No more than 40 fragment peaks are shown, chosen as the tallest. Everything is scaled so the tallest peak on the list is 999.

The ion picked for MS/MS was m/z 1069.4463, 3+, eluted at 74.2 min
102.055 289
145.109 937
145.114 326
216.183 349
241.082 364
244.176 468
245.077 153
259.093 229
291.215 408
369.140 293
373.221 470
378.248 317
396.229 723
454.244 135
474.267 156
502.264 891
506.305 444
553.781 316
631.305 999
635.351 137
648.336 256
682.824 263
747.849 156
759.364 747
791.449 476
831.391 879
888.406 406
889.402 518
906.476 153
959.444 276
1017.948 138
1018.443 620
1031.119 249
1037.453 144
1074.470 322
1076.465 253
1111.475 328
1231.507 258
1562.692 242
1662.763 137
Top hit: [iTRAQ4plex]-VEEEQEADEEDVS[Phospho]EEEAEDREGASK[iTRAQ4plex]
Chance of being right: 99%
Calculated monoisotopic mass: 3205.3187 Da; Intensity explained: 76%; Backbone bonds with an ion: 16 of 24; Source protein: Thioredoxin-related transmembrane protein 1 (Tmx1, Q8VBT0); Location: 233-257; Species: Mus musculus; Measured neutral mass: 3205.317 Da; Stretches of unproven order: E9-E14, A17-E18, G22-A23
Ions assigned: 631.305 -> b4; 145.109 -> intact tag; 502.264 -> b3; 831.391 -> y14-98^2; 759.364 -> b5; 396.229 -> y6^2; 791.449 -> y6; 373.221 -> b2; 244.176 -> b1; 506.305 -> y4; 291.215 -> y1; 888.406 -> b6; 241.082 -> int. EE-18; 216.183 -> a1; 1074.470 -> b8; 378.248 -> y2; 553.781 -> y9^2; 102.055 -> imm E; 959.444 -> b7; 682.824 -> y11^2; 1562.692 -> y13-98; 259.093 -> int. EE; 474.267 -> a3; 245.077 -> int. DE; 906.476 -> y7; 1017.948 -> y17-98^2; 635.351 -> y5

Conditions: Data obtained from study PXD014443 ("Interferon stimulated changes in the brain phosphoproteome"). This sample is of Mus musculus origin. Sample details: material: primary astrocytes; extract: singly phosphorylated peptides; fraction: 2. Cleaved with trypsin. Analysis was carried out on Q Exactive.